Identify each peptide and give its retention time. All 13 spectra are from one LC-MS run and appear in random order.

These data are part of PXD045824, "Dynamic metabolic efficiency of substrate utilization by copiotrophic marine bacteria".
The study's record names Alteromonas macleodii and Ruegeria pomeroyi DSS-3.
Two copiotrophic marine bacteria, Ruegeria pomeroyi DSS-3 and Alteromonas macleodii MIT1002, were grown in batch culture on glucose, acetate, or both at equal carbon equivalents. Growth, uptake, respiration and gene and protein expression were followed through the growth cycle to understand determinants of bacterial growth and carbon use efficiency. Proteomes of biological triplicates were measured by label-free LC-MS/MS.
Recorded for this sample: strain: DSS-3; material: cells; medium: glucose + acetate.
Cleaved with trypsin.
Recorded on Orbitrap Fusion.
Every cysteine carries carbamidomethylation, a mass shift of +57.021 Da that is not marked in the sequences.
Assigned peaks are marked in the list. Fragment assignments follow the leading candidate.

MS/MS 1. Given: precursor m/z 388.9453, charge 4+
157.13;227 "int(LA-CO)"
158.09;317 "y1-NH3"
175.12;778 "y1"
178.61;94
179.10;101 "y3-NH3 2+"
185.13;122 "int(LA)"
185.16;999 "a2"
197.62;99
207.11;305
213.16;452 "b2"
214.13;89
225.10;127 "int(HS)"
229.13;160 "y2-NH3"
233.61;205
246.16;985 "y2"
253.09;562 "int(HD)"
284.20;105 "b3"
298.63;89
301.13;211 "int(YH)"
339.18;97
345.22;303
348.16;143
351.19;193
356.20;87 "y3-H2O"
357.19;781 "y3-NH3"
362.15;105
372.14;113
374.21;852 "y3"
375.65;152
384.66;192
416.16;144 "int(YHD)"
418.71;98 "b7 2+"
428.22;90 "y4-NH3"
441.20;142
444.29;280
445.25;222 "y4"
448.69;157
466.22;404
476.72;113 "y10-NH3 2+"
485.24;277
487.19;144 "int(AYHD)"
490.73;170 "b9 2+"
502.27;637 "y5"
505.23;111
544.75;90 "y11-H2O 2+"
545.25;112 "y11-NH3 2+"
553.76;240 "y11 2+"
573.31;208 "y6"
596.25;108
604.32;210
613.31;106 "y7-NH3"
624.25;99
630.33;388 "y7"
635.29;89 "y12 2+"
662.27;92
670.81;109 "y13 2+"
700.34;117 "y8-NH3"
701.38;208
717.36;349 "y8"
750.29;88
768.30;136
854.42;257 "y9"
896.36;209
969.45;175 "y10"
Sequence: VLAYHDHSGAGAQAR [very strong]
Probable second peptide in the scan: GRHDPCVGIR (3+), giving b2 214.13, y3 345.22, b3 351.19, y4 444.29, b4 466.22, y5 604.32, y6 701.38
tR = 34.5 min

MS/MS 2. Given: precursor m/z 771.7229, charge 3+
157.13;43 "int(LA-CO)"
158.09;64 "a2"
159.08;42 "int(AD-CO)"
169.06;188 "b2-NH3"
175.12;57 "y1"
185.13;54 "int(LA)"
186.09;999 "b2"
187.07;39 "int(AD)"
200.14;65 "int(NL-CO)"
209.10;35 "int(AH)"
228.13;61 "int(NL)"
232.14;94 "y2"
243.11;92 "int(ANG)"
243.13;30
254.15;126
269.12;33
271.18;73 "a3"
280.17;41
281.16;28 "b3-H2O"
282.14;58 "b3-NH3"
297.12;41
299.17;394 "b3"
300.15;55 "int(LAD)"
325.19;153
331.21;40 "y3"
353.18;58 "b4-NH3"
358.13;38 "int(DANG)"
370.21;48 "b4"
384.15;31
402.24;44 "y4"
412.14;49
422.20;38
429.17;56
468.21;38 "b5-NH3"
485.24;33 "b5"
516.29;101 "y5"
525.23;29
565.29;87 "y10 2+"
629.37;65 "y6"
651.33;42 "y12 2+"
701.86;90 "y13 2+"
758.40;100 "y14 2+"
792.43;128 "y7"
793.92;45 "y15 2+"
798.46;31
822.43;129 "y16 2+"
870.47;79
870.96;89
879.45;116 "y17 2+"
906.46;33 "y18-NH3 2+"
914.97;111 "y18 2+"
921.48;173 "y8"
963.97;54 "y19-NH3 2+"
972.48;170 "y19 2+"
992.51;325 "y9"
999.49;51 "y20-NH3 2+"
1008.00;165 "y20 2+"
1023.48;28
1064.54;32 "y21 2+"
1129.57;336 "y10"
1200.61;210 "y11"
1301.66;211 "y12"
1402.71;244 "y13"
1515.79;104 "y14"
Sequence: ANLADANGALTTAHAEYINAVGR [very strong]
tR = 94.3 min

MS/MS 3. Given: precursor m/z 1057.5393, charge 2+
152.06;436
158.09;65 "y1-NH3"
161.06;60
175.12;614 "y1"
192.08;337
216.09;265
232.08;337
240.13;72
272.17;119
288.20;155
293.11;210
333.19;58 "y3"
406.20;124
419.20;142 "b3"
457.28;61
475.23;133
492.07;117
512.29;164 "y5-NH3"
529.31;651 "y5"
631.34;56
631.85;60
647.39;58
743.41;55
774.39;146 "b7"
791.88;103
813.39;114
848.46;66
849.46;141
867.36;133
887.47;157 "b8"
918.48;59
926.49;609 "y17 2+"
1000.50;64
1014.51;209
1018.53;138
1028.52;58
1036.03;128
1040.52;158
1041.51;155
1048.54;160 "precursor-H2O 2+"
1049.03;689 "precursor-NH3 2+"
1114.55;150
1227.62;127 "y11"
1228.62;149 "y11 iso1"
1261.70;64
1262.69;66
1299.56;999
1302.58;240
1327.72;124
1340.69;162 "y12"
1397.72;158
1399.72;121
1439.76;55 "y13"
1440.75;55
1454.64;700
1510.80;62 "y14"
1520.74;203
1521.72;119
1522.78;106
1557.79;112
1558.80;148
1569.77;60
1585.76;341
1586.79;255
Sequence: FDRNAAVILNNNNEPVGTR [very strong]
tR = 68.7 min

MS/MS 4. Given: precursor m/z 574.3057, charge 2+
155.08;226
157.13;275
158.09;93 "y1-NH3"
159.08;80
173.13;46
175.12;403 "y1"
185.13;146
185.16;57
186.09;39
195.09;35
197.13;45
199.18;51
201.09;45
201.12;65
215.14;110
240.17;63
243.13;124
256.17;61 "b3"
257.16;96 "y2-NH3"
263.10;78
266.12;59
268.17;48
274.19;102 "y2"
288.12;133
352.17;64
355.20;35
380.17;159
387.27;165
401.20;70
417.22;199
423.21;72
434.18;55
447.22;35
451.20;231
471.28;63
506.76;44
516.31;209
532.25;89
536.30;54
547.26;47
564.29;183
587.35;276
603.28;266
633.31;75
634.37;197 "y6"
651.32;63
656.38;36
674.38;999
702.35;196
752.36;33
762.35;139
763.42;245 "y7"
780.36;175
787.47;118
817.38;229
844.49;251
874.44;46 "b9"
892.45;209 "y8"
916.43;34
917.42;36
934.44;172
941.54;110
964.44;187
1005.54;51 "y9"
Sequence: AALEEGGFVVR [strong]
Probable second peptide in the scan: NAGHALSEPGISAELVR (3+), giving b2 186.09, b4 380.17, y3 387.27, b5 451.20, y4 516.31, b6 564.29, y5 587.35, b7 651.32, y6 674.38, b8 780.36, y7 787.47, y8 844.49, b10 934.44, y9 941.54
tR = 74.8 min

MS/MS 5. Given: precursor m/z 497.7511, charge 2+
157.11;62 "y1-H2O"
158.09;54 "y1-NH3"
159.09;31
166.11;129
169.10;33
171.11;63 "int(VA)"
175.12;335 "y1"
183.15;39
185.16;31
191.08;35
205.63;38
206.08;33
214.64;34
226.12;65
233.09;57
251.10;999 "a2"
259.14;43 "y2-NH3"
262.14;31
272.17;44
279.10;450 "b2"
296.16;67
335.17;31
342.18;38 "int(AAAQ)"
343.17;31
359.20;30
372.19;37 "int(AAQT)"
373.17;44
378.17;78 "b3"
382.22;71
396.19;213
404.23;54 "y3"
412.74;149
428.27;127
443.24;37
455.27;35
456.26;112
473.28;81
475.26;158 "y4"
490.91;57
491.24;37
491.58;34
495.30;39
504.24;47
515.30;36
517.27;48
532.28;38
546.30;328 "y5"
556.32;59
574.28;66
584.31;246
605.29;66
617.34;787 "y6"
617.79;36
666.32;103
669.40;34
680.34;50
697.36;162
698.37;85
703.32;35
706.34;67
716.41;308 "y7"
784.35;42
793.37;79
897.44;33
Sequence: DYVAAAQTR [very strong]
Probable second peptide in the scan: RPAGISDAEMERR (3+), giving b4 382.22, b5 495.30, b7 697.36, b9 897.44
tR = 40.4 min

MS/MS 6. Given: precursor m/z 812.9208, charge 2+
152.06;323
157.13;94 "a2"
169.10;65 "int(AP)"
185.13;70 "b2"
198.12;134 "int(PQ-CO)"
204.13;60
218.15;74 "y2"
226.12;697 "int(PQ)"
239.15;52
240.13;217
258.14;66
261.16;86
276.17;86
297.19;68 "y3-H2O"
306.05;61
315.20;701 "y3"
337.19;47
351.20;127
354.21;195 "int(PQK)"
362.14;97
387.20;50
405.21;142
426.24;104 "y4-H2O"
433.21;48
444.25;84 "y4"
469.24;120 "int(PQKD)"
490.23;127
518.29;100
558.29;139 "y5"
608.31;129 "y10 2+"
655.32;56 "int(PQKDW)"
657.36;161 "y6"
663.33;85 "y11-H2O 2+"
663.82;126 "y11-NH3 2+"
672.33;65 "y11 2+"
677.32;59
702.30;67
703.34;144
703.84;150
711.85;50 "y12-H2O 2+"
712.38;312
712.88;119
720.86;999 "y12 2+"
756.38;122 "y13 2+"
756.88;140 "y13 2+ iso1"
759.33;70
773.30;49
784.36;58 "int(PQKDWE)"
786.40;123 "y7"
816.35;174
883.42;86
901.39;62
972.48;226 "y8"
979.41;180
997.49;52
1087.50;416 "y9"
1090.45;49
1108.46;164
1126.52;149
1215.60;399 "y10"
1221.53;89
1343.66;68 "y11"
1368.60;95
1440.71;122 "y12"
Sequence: LAPQKDWEVNEPAK [very strong]
tR = 57.6 min

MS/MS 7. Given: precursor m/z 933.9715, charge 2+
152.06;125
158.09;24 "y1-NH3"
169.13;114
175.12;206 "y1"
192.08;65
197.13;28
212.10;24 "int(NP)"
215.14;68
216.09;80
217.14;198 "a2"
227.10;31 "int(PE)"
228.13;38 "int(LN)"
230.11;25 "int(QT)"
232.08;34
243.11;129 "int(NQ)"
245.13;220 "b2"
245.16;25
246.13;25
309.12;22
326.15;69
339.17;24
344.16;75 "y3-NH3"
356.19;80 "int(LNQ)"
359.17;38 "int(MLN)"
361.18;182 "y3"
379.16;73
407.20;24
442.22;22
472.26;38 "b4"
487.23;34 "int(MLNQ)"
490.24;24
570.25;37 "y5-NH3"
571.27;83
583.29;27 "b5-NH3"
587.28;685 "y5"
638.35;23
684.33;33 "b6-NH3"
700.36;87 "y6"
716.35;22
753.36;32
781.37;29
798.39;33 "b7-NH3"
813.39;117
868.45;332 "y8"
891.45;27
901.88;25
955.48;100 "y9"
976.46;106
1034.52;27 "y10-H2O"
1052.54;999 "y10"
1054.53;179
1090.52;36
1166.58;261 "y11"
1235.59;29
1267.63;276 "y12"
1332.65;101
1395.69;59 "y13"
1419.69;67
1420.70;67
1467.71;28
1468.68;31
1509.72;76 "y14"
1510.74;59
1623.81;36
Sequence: IMLNQTNPSPALPEGER [very strong]
tR = 74.8 min

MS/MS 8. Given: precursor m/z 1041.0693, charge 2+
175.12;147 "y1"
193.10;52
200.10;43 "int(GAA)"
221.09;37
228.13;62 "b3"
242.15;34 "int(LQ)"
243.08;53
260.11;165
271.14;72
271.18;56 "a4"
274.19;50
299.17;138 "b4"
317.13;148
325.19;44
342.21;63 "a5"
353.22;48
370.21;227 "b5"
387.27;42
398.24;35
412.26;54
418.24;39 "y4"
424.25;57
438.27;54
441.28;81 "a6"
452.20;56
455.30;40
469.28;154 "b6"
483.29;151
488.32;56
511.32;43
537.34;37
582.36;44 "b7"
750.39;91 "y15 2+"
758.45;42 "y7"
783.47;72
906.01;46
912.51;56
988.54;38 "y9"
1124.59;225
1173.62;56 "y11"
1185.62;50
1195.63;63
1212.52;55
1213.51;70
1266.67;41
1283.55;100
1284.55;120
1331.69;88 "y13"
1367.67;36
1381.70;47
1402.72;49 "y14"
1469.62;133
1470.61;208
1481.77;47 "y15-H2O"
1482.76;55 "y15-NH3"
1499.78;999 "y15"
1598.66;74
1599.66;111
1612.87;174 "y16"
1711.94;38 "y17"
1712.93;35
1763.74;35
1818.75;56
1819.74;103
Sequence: AVGAAVLPAGTGQTELQVTAAR [very strong]
Probable second peptide in the scan: VVTDTGQDAAPDEPGELLVR (2+), giving y2 274.19, y3 387.27, y7 783.47, y8 912.51, y10 1124.59, y11 1195.63, y12 1266.67, y13 1381.70
tR = 84.9 min

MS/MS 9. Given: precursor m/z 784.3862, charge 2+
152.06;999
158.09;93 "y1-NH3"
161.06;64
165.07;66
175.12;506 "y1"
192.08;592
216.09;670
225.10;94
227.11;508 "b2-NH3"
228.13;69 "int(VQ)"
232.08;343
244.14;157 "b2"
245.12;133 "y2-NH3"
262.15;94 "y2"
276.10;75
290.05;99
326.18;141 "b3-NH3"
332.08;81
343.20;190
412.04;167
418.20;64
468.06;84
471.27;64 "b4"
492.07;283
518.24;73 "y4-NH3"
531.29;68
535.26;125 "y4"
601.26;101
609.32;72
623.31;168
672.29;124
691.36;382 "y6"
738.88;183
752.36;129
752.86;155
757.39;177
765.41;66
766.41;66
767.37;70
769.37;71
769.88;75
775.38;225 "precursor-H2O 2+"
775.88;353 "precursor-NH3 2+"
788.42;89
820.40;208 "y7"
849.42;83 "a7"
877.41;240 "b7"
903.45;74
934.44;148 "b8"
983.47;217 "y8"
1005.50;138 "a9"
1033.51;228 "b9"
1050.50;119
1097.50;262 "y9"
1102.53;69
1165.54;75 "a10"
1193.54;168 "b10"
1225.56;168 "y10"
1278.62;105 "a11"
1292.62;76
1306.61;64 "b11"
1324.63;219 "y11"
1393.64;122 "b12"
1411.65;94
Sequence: SRVQNYEGVCISR [very strong]
tR = 54.0 min

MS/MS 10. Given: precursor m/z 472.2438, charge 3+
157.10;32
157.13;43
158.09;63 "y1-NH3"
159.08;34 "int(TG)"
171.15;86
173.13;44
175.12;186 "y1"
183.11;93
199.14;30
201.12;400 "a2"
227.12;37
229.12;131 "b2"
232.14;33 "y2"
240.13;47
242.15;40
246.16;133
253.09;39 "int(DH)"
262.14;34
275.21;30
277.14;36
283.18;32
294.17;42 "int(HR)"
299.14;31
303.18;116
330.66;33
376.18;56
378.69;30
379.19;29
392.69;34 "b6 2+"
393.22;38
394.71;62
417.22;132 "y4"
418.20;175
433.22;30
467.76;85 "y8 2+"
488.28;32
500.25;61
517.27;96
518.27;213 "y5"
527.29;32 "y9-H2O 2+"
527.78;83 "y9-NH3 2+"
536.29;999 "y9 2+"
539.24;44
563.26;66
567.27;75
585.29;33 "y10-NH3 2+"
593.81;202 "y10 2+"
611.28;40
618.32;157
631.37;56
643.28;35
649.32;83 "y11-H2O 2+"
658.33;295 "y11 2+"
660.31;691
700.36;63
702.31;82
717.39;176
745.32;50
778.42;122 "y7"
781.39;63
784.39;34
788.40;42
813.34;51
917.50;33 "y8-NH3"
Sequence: VEDHRFLTGQGR [very strong]
tR = 39.8 min

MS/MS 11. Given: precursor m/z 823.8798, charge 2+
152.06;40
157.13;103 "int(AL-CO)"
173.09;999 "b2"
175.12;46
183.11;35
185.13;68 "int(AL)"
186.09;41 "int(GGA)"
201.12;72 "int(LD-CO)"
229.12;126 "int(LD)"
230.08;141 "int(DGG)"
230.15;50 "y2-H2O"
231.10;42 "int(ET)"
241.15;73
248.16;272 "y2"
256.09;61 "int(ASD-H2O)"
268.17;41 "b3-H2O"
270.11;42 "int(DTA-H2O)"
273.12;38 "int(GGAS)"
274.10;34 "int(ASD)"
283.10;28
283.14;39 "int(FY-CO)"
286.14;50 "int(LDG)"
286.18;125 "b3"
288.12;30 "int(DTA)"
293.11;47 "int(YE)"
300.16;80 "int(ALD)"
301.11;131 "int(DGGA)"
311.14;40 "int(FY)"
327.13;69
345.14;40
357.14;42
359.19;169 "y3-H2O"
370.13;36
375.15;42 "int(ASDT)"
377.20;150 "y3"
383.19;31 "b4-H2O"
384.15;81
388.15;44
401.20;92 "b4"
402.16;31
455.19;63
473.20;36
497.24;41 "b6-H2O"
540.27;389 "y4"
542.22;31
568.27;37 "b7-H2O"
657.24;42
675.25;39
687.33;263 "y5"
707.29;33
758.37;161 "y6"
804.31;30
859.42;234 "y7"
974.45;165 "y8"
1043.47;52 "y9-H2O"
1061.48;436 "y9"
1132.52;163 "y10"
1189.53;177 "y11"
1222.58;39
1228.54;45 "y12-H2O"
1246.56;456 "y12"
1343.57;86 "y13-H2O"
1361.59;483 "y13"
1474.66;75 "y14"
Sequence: TALDGGASDTAFYETK [very strong]
tR = 73.3 min

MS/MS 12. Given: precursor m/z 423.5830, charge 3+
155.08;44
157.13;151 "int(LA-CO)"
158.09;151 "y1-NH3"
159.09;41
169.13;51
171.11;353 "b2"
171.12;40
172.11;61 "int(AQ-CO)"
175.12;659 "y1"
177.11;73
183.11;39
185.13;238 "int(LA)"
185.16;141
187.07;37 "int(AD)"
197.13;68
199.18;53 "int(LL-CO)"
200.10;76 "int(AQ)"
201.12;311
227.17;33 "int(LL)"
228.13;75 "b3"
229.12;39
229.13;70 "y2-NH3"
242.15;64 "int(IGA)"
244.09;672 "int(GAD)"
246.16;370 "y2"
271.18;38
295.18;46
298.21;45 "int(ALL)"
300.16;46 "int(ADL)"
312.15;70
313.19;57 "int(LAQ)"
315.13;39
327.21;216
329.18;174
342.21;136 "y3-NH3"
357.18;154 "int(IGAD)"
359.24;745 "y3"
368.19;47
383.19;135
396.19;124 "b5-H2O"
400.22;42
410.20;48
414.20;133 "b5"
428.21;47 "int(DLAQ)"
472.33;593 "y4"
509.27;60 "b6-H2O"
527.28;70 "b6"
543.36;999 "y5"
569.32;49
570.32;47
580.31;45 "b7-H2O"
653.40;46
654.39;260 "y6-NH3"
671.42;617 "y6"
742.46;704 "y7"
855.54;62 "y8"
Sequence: GIGADLAQALLAR [very strong]
tR = 117.2 min

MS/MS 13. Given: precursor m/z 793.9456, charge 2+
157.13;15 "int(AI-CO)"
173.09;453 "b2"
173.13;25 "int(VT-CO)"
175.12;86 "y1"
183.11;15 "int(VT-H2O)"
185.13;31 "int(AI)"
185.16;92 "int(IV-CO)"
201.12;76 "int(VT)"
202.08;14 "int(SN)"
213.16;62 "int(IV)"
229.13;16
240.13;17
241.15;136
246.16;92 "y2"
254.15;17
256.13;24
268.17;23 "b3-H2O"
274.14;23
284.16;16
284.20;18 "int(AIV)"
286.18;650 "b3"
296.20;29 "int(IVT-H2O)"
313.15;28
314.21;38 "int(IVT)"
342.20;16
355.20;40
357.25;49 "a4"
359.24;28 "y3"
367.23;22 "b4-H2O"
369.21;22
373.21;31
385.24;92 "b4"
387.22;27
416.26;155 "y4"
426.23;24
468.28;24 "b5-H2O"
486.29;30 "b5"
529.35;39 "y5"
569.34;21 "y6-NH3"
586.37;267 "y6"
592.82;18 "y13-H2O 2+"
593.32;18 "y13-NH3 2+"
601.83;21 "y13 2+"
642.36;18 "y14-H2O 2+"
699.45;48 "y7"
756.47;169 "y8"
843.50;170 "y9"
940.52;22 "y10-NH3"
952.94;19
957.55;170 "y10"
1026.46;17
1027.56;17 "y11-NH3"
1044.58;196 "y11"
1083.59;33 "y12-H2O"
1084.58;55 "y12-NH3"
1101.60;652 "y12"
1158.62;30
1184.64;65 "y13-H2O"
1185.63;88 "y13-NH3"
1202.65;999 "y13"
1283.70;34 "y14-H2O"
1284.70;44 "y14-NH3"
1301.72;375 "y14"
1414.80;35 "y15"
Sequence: TAIVTGSNSGIGLGIAR [very strong]
tR = 83.0 min